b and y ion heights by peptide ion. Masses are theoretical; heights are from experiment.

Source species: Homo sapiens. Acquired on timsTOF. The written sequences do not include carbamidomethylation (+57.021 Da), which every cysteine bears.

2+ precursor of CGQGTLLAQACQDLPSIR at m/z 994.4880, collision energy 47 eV
1) 288.203 = 52 y2
2) 472.288 = 74 y4
3) 504.187 = 98 b5
4) 585.372 = 38 y5
5) 700.399 = 94 y6
6) 730.355 = 53 b7
7) 801.392 = 92 b8
8) 828.457 = 59 y7
9) 929.451 = 47 b9
10) 1000.488 = 44 b10
11) 1059.525 = 100 y9
12) 1258.621 = 24 y11
13) 1371.705 = 67 y12
14) 1484.789 = 45 y13

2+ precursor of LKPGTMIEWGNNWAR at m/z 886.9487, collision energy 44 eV
1) 432.235 = 82 y3
2) 628.349 = 39 b6
3) 660.321 = 52 y5
4) 717.343 = 50 y6
5) 903.422 = 100 y7
6) 1032.465 = 58 y8
7) 1145.549 = 61 y9
8) 1531.711 = 38 y13

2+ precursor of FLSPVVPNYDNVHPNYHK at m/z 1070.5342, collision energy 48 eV
1) 284.172 = 97 y2
2) 544.313 = 64 b5
3) 643.381 = 85 b6
4) 658.331 = 85 y5
5) 795.390 = 100 y6
6) 894.458 = 42 y7
7) 1497.687 = 97 y12

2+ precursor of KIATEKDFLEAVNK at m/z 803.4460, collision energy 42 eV
1) 261.156 = 67 y2
2) 360.224 = 81 y3
3) 431.261 = 61 y4
4) 543.314 = 42 b5
5) 560.304 = 47 y5
6) 673.388 = 22 y6
7) 786.436 = 32 b7
8) 820.456 = 42 y7
9) 935.483 = 73 y8
10) 1046.588 = 10 b9
11) 1063.578 = 100 y9
12) 1175.631 = 58 b10
13) 1293.668 = 61 y11
14) 1345.736 = 37 b12
15) 1364.706 = 15 y12

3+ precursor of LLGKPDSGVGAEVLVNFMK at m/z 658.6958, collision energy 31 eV
1) 425.222 = 78 y3
2) 462.761 = 100 b10(2+)
3) 539.265 = 69 y4
4) 562.801 = 58 b12(2+)
5) 612.335 = 57 b13(2+)
6) 638.333 = 61 y5
7) 751.417 = 73 y6
8) 768.425 = 50 b8
9) 848.967 = 73 b17(2+)
10) 850.486 = 44 y7
11) 867.493 = 36 b9
12) 924.515 = 46 b10
13) 930.998 = 62 y18(2+)
14) 979.528 = 64 y8
15) 995.552 = 29 b11
16) 1050.565 = 55 y9
17) 1107.587 = 49 y10

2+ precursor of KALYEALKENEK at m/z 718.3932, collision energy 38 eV
1) 313.223 = 56 b3
2) 390.198 = 77 y3
3) 476.287 = 59 b4
4) 519.241 = 95 y4
5) 647.336 = 45 y5
6) 676.366 = 58 b6
7) 760.420 = 55 y6
8) 789.451 = 100 b7
9) 831.457 = 32 y7
10) 917.545 = 86 b8
11) 960.500 = 100 y8
12) 1123.563 = 81 y9
13) 1236.647 = 60 y10
14) 1289.674 = 58 b11

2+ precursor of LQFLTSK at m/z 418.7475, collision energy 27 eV
1) 234.145 = 47 y2
2) 335.193 = 78 y3
3) 448.277 = 65 y4
4) 502.302 = 100 b4
5) 595.345 = 50 y5
6) 690.382 = 63 b6
7) 723.404 = 34 y6

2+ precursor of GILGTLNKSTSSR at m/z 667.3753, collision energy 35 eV
1) 284.197 = 71 b3
2) 341.218 = 92 b4
3) 442.266 = 66 b5
4) 537.263 = 66 y5
5) 669.393 = 18 b7
6) 892.485 = 100 y8
7) 993.532 = 40 y9
8) 1050.554 = 98 y10
9) 1163.638 = 37 y11

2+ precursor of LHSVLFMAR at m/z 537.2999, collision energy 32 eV
1) 251.150 = 35 b2
2) 437.251 = 21 b4
3) 524.265 = 32 y4
4) 637.349 = 53 y5
5) 697.403 = 18 b6
6) 736.417 = 44 y6
7) 823.449 = 100 y7
8) 960.508 = 12 y8

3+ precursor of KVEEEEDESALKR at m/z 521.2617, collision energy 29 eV
1) 175.119 = 7 y1
2) 244.171 = 15 y4(2+)
3) 287.687 = 19 y5(2+)
4) 303.214 = 14 y2
5) 352.208 = 14 y6(2+)
6) 357.213 = 14 b3
7) 372.674 = 14 b6(2+)
8) 409.722 = 18 y7(2+)
9) 416.298 = 52 y3
10) 430.188 = 18 b7(2+)
11) 474.243 = 15 y8(2+)
12) 486.256 = 27 b4
13) 487.335 = 73 y4
14) 494.709 = 11 b8(2+)
15) 538.225 = 9 b9(2+)
16) 538.765 = 13 y9(2+)
17) 574.367 = 100 y5
18) 603.286 = 30 y10(2+)
19) 615.298 = 40 b5
20) 667.807 = 30 y11(2+)
21) 703.410 = 67 y6
22) 717.341 = 14 y12(2+)
23) 744.341 = 16 b6
24) 818.437 = 37 y7
25) 859.368 = 18 b7
26) 947.479 = 11 y8
27) 988.411 = 15 b8
28) 1075.443 = 5 b9
29) 1076.522 = 11 y9
30) 1146.480 = 6 b10
31) 1205.564 = 4 y10
32) 1334.607 = 5 y11

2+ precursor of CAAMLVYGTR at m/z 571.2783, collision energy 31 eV
1) 232.075 = 60 b2
2) 303.112 = 87 b3
3) 333.188 = 29 y3
4) 434.153 = 43 b4
5) 496.251 = 26 y4
6) 547.237 = 41 b5
7) 595.320 = 71 y5
8) 708.404 = 44 y6
9) 839.444 = 100 y7
10) 910.482 = 23 y8
11) 981.519 = 54 y9

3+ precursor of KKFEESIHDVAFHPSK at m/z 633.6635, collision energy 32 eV
1) 331.198 = 47 y3
2) 500.267 = 100 b8(2+)
3) 519.262 = 43 y9(2+)
4) 533.308 = 50 b4
5) 557.780 = 86 b9(2+)
6) 607.314 = 39 b10(2+)
7) 615.325 = 92 y5
8) 642.833 = 10 b11(2+)
9) 686.362 = 35 y6
10) 748.362 = 75 y13(2+)
11) 749.383 = 10 b6
12) 784.896 = 35 b13(2+)
13) 785.430 = 28 y7
14) 821.897 = 72 y14(2+)
15) 862.467 = 47 b7
16) 885.944 = 42 y15(2+)
17) 900.457 = 38 y8
18) 1037.516 = 41 y9

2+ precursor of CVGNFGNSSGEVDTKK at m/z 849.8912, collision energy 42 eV
1) 260.106 = 65 b2
2) 431.171 = 75 b4
3) 491.282 = 89 y4
4) 578.239 = 48 b5
5) 719.393 = 59 y6
6) 749.304 = 68 b7
7) 836.336 = 11 b8
8) 863.447 = 38 y8
9) 950.479 = 100 y9
10) 1064.522 = 11 y10
11) 1109.432 = 74 b11
12) 1121.543 = 36 y11
13) 1208.500 = 11 b12
14) 1439.676 = 47 y14

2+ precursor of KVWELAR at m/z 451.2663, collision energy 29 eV
1) 359.240 = 48 y3
2) 414.250 = 73 b3
3) 488.283 = 46 y4
4) 674.362 = 74 y5
5) 773.430 = 100 y6